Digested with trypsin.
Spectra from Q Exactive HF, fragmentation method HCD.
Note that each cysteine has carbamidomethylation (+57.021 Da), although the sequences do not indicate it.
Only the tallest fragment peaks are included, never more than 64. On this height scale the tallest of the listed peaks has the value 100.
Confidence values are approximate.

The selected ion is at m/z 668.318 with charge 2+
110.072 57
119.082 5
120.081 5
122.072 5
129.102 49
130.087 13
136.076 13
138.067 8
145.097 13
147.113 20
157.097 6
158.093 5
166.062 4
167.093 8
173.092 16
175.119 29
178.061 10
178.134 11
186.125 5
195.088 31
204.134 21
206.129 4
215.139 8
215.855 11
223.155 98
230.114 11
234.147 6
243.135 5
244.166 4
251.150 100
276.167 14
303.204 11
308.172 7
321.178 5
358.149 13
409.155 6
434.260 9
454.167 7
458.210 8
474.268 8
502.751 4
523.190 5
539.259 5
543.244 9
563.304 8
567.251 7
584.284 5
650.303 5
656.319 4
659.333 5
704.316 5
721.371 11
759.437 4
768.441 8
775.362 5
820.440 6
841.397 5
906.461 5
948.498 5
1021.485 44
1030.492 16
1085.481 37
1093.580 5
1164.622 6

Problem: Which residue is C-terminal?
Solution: Lysine (K)

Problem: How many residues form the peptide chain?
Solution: The peptide is 11 residues long.

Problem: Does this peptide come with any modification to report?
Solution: Yes, specifically oxidation on M4.

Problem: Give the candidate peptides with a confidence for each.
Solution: HLPM[Oxidation]YDELSSK
Probability: 0.99

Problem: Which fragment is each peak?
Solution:
- H immonium, 110.072
- y1-H2O, 129.102
- y1-NH3, 130.087
- Y immonium, 136.076
- y1, 147.113
- internal EL-CO, 215.139
- a2, 223.155
- y2, 234.147
- internal EL, 243.135
- b2, 251.150
- y3, 321.178
- y4, 434.260
- internal PM[Oxidation]YD, 523.190
- y9++, 543.244
- y5, 563.304
- y7, 841.397
- y9-CH4SO, 1021.485
- y9, 1085.481

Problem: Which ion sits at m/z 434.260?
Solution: The ion y4 accounts for m/z 434.260: the last 4 residues (LSSK), charge 1+.

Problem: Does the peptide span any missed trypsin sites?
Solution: There are none.

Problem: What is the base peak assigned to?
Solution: The peak at m/z 251.150 comes from b2, that is, the first 2 residues (HL), charge 1+.

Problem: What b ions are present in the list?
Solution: b2.